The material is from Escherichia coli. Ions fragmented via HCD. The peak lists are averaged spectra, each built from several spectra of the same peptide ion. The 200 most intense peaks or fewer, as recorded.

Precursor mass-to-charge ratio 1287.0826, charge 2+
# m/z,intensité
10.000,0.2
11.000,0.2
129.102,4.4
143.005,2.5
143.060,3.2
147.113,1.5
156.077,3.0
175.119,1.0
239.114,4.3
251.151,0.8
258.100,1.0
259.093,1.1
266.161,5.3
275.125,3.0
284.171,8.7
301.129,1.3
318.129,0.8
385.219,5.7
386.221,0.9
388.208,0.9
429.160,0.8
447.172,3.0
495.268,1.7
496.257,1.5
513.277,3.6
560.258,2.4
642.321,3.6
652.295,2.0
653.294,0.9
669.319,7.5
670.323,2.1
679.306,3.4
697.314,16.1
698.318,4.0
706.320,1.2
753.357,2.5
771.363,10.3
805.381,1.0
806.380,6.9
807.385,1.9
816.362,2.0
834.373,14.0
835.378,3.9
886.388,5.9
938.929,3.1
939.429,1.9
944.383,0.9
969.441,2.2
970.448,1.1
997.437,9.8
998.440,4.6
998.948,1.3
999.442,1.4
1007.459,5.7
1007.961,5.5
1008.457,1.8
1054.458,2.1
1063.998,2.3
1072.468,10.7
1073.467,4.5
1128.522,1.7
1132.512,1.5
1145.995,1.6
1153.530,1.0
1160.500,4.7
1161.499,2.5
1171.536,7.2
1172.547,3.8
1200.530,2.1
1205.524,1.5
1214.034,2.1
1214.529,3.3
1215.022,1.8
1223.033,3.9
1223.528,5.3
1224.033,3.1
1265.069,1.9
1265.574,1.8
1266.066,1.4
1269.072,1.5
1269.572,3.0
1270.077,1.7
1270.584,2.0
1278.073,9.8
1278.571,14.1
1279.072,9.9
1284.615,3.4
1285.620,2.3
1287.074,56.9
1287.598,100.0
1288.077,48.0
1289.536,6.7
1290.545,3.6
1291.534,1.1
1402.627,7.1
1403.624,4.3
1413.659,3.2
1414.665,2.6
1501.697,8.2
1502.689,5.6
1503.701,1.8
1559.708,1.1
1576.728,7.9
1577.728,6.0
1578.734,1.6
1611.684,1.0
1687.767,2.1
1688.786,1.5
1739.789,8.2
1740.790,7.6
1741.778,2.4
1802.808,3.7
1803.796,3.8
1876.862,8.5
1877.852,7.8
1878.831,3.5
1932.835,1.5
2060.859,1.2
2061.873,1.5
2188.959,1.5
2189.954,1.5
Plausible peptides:
  TSEELHHYYEIVWDEEQTHK, 99%
Modified residues: none | Chemical formula: C115H161N29O39 | Backbone bonds with an ion: 17 of 19 | Source protein: UPF0227 protein YcfP (ycfP, P0A8E1) | Taxon: Escherichia coli
Peak identities: 129.102 (y1-H2O); 147.113 (y1); 239.114 (int. TH); 251.151 (int. LH); 259.093 (int. EE); 266.161 (y2-H2O); 275.125 (int. HH); 284.171 (y2); 301.129 (int. HY); 318.129 (b3); 385.219 (y3); 386.221 (y3 iso1); 388.208 (int. LHH); 429.160 (b4-H2O); 447.172 (b4); 495.268 (y4-H2O); 513.277 (y4); 560.258 (b5); 642.321 (y5); 669.319 (a6); 670.323 (a6 iso1); 679.306 (b6-H2O); 697.314 (b6); 698.318 (b6 iso1); 753.357 (y6-H2O); 771.363 (y6); 806.380 (a7); 807.385 (a7 iso1); 816.362 (b7-H2O); 834.373 (b7); 835.378 (b7 iso1); 886.388 (y7); 938.929 (y14(2+)); 939.429 (y14(2+) iso1); 969.441 (a8); 970.448 (a8 iso1); 997.437 (b8); 998.440 (b8 iso1); 999.442 (b8 iso2); 1007.459 (y15(2+)); 1007.961 (y15(2+) iso1); 1008.457 (y15(2+) iso2); 1054.458 (y8-H2O); 1063.998 (y16(2+)); 1072.468 (y8); 1073.467 (y8 iso1); 1128.522 (y17(2+)); 1132.512 (a9); 1153.530 (y9-H2O); 1160.500 (b9); 1161.499 (b9 iso1); 1171.536 (y9); 1172.547 (y9 iso1); 1205.524 (b19-NH3(2+)); 1214.034 (b19(2+)); 1214.529 (b19(2+) iso1); 1215.022 (b19(2+) iso2); 1278.073 (parent-H2O(2+)); 1278.571 (parent-H2O(2+) iso1); 1279.072 (parent-H2O(2+) iso2); 1284.615 (y10); 1285.620 (y10 iso1); 1287.074 (parent(2+)); 1289.536 (b10); 1290.545 (b10 iso1); 1291.534 (b10 iso2); 1402.627 (b11); 1403.624 (b11 iso1); 1413.659 (y11); 1414.665 (y11 iso1); 1501.697 (b12); 1502.689 (b12 iso1); 1503.701 (b12 iso2); 1559.708 (y12-NH3); 1576.728 (y12); 1577.728 (y12 iso1); 1578.734 (y12 iso2); 1687.767 (b13); 1688.786 (b13 iso1); 1739.789 (y13); 1740.790 (y13 iso1); 1741.778 (y13 iso2); 1802.808 (b14); 1803.796 (b14 iso1); 1876.862 (y14); 1877.852 (y14 iso1); 1878.831 (y14 iso2); 2188.959 (b17); 2189.954 (b17 iso1)